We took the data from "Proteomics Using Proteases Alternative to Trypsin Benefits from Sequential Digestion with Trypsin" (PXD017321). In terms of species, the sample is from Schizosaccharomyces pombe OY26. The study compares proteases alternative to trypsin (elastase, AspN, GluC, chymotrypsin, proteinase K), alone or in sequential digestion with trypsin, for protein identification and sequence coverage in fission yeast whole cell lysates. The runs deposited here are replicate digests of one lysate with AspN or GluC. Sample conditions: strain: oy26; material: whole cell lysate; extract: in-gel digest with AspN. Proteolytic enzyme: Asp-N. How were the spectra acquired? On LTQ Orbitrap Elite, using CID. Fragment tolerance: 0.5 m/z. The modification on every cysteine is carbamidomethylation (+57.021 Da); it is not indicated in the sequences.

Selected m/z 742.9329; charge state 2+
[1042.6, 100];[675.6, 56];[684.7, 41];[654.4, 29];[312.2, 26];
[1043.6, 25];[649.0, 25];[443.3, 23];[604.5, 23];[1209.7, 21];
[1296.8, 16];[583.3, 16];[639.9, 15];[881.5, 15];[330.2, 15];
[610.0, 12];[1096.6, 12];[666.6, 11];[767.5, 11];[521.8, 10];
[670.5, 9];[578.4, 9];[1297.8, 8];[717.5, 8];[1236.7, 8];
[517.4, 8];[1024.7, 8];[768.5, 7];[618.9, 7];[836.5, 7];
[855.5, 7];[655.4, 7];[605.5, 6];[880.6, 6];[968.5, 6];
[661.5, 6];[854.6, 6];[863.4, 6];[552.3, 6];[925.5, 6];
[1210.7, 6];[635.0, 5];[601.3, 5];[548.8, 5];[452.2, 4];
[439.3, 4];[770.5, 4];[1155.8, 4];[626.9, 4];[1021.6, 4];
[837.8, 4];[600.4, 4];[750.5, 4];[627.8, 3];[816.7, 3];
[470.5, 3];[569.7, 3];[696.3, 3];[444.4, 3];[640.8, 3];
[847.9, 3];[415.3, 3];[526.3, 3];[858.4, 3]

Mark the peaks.
517.4 [y5+]; 604.5 [y6+]; 717.5 [y7+]; 1042.6 [y10+]; 521.8 [y10++]; 1155.8 [y11+]; 578.4 [y11++]; 635.0 [y12++]; 330.2 [b3+]; 443.3 [b4+]; 655.4 [b6+]; 768.5 [b7+]; 881.5 [b8+]; 968.5 [b9+]; 1096.6 [b10+]; 1209.7 [b11+]; 1296.8 [b12+]; 649.0 [b12++]; 684.7 [b13++]; 1024.7 [y10-H2O+]; 312.2 [b3-H2O+]; 750.5 [b7-H2O+]; 863.4 [b8-H2O+]; 675.6 [b13-H2O++]; 415.3 [a4+]; 444.4 [b4+ 13C]; 605.5 [y6+ 13C]; 1043.6 [y10+ 13C]; 1210.7 [b11+ 13C]; 1297.8 [b12+ 13C]

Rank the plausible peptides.
DTLLPDLISKLSAV, very strong, 99%

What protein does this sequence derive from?
Importin-alpha re-exporter (kap109, O13671), residues 121 to 134.

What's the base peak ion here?
Assignment for m/z 1042.6: y10+, i.e. the last 10 residues (PDLISKLSAV), charge 1+.

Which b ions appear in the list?
b3, b4, b6, b7, b8, b9, b10, b11, b12 and b13.